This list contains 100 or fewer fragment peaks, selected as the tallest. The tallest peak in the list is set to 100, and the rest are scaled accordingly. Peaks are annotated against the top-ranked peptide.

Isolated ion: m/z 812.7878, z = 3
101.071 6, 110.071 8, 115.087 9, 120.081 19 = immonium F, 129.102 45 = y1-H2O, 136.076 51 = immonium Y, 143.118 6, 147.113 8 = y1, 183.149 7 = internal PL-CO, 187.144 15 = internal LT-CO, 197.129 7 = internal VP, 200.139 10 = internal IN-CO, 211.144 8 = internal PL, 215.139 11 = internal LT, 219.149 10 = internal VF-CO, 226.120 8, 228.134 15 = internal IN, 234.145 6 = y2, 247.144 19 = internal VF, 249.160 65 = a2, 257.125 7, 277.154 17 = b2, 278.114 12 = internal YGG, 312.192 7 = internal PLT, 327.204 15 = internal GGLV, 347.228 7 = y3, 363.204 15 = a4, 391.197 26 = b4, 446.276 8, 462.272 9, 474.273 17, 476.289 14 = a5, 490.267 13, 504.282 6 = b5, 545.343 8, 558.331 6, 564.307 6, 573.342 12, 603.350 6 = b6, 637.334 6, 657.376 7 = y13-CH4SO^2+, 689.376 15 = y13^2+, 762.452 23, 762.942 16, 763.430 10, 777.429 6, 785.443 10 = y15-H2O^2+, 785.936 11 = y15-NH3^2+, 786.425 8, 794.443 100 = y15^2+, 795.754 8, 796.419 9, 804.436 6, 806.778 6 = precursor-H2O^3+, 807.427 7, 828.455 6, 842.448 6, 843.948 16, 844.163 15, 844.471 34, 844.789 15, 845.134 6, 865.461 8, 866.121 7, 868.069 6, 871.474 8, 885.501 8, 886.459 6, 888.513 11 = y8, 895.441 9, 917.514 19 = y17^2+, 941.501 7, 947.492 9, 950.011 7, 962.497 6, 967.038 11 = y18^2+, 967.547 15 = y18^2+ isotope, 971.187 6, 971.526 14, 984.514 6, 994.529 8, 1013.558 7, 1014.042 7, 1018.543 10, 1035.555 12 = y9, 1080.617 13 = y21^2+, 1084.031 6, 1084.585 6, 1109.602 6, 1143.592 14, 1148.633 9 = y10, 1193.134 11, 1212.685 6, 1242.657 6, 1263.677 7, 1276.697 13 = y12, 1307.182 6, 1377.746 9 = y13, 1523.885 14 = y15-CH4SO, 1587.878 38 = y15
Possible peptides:
1) IYGGLVFVPLTGALM(ox)GEINKLSK 0.99
Chemical formula: C113H186N26O31S | Theoretical neutral mass: 2435.3498 Da | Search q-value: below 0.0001 | Observed mass: 2435.342 Da

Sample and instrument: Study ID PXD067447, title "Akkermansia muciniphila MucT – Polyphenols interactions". The specimen is from Akkermansia muciniphila ATCC BAA-835. The sample: strain: MucT (ATCC BAA-835); material: cells; medium: basal medium; treatment: vehicle control; time: 21 h. Digestion enzyme: trypsin. Mass spectrometer Orbitrap Exploris 480, fragmentation HCD.